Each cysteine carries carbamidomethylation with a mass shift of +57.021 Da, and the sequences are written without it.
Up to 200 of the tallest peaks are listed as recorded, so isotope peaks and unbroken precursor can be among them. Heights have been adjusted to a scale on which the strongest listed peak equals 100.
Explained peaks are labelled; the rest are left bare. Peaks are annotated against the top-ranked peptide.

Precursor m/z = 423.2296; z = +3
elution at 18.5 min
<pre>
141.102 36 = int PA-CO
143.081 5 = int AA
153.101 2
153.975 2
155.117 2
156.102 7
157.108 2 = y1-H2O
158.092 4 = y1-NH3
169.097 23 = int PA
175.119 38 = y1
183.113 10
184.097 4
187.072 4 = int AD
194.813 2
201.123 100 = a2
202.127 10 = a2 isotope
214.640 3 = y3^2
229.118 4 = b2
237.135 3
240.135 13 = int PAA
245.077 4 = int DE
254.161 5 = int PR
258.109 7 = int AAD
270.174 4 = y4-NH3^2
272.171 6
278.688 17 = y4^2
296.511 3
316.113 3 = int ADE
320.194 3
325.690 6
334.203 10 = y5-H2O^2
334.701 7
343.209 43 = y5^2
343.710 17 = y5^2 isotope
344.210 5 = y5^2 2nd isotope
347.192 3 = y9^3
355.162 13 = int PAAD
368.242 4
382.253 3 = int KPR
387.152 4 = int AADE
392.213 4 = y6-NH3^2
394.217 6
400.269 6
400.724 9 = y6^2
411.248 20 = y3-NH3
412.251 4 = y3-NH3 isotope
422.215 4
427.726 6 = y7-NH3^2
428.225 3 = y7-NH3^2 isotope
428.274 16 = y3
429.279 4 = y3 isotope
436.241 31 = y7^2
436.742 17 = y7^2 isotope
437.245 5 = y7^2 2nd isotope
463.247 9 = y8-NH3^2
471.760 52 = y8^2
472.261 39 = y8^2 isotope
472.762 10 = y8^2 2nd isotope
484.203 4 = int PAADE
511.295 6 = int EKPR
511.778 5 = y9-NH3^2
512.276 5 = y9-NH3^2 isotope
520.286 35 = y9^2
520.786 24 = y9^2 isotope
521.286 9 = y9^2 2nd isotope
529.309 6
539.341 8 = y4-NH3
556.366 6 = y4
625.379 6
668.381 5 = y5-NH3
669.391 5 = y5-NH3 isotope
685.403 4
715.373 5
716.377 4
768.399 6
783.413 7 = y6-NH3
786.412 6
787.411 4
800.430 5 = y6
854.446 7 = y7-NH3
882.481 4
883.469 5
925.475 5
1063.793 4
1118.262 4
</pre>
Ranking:
1) DLPAADEKPRR: near certain, 99%
Modifications: none
Molecular formula: C53H90N18O18
Theoretical neutral mass: 1266.6680 Da
Precursor error: -0.8 ppm
Share of listed intensity explained: 84%
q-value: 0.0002
Source protein: Heat shock protein hsp88 (MMYC01_200975, A0A175WGF5)
Residues: 186-196
Organism: Madurella mycetomatis
Observed mass: 1266.667 Da
Cleavage: one end was not made by the enzyme
Order not fixed by the main ion series: D1-L2, P9-R10

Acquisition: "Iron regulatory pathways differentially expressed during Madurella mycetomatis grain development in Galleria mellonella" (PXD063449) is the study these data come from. Source organism: Madurella mycetomatis. Cleaved with trypsin. The instrument in this experiment was Q Exactive; ions were fragmented by HCD.